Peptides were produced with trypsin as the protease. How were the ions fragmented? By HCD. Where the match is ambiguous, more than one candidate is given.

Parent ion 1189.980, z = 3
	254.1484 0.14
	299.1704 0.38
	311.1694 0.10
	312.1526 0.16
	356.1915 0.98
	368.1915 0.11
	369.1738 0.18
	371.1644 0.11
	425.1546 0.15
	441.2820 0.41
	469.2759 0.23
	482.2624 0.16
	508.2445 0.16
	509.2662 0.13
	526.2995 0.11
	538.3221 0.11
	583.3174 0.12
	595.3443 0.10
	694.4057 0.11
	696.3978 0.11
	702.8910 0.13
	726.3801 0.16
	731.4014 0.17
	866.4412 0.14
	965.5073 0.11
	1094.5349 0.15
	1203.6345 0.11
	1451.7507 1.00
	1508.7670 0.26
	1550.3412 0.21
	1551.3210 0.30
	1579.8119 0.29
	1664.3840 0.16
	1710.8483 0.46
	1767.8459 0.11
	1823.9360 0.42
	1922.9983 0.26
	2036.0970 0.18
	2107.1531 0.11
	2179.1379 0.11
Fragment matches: 508.24 [y4], 866.44 [y7], 965.51 [y8], 1094.53 [y9], 1451.75 [y12], 726.38 [y12(2+)], 1579.81 [y13], 1710.85 [y14], 1823.94 [y15], 1923.00 [y16], 2036.10 [y17], 2107.15 [y18], 1203.63 [y21(2+)], 1550.34 [y28(2+)], 299.17 [b3], 356.19 [b4], 469.28 [b5], 526.30 [b6], 441.28 [a5], 254.15 [int(GPV)], 312.15 [int(PVD)], 369.17 [int(GPVD)], 371.16 [int(NNAA)], 538.32 [int(PVDLL)]
Best hit: (+57.02)-ALGGIGPVDLLVNNAALVIMQPFLEVTKEAFDR (70%); alternatively anything else (30%)
Neutral mass: 3566.918 Da